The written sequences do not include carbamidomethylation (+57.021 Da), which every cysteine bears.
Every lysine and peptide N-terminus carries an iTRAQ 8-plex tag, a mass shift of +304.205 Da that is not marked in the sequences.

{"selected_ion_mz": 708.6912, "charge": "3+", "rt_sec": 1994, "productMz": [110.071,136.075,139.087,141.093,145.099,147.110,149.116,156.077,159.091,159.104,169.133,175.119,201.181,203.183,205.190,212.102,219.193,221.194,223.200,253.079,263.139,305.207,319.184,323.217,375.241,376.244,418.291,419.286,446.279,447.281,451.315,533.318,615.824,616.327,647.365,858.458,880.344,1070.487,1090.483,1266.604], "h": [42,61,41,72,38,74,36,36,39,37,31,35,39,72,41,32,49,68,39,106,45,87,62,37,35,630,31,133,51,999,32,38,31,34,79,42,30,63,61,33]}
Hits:
1) IDNPNPVYENQPYTR - 90%
Formula: C87[13C]7H142N25[15N]O30; Monoisotopic mass: 2123.0590 Da; Precursor mass error: -3.4 ppm; Backbone bonds with an ion: 6 of 14; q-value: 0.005
Matched peaks:
175.119 y1
1070.487 y8
1266.604 y10
418.291 b1
533.318 b2
647.365 b3
858.458 b5
136.075 immonium Y

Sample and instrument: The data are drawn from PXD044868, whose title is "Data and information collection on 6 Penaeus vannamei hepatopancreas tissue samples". The sample was taken from Penaeus vannamei. Sample details: material: hepatopancreas; treatment: white spot syndrome virus infection; time: 12 h post infection. Digestion of the proteins employed trypsin. Spectra were acquired on Q Exactive HF.